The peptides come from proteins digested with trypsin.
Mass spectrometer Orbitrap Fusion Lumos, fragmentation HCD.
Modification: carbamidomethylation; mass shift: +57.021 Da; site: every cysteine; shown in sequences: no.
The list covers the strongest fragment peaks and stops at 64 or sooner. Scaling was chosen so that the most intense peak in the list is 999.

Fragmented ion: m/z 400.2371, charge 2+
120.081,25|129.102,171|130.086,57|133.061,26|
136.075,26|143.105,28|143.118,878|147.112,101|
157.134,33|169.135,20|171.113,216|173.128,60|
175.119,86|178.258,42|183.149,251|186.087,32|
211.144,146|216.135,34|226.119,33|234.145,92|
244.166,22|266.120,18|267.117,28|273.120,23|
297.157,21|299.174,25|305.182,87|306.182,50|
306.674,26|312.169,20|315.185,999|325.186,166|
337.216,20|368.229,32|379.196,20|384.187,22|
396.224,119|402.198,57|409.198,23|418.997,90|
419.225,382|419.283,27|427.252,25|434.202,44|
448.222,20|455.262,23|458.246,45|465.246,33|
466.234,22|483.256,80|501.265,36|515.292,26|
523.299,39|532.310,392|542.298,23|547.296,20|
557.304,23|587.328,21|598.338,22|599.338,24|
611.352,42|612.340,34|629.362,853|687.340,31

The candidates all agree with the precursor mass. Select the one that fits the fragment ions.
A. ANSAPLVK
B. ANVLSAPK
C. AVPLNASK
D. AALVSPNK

Answer: C (AVPLNASK).

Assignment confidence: 0.99
Assigned peaks: 129.102 is y1-H2O; 130.086 is y1-NH3; 143.118 is a2; 147.112 is y1; 171.113 is b2; 183.149 is internal PL-CO; 186.087 is internal NA; 211.144 is internal PL; 216.135 is y2-H2O; 234.145 is y2; 273.120 is internal NAS; 299.174 is internal LNA; 305.182 is y3; 306.182 is y6-H2O++; 306.674 is y6-NH3++; 315.185 is y6++; 325.186 is internal PLN; 396.224 is internal PLNA; 402.198 is y4-NH3; 419.225 is y4; 483.256 is internal PLNAS; 532.310 is y5; 611.352 is y6-H2O; 612.340 is y6-NH3; 629.362 is y6